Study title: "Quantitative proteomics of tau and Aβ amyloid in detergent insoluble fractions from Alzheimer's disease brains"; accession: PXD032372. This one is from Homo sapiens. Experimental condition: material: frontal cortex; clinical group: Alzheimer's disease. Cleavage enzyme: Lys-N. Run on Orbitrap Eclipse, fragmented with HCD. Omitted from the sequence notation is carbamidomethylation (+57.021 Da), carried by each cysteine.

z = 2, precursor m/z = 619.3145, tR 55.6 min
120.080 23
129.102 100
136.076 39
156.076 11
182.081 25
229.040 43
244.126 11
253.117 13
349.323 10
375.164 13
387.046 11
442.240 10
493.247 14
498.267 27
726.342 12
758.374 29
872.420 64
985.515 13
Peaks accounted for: {"136.076": "imm. Y", "182.081": "y1", "253.117": "y2", "375.164": "PYN internal", "498.267": "b5", "758.374": "b7", "872.420": "b8", "985.515": "b9"}
ID: KNPASPYNLAY
ID confidence: very high, 99%
Other contenders: none found
Calculated monoisotopic mass: 1236.6139 Da | Mass error: +0.5 ppm | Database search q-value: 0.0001 | Protein match: Renin receptor (ATP6AP2, O75787) | Precursor neutral mass: 1236.614 Da | Stretches of unproven order: K1-S5, P6-Y7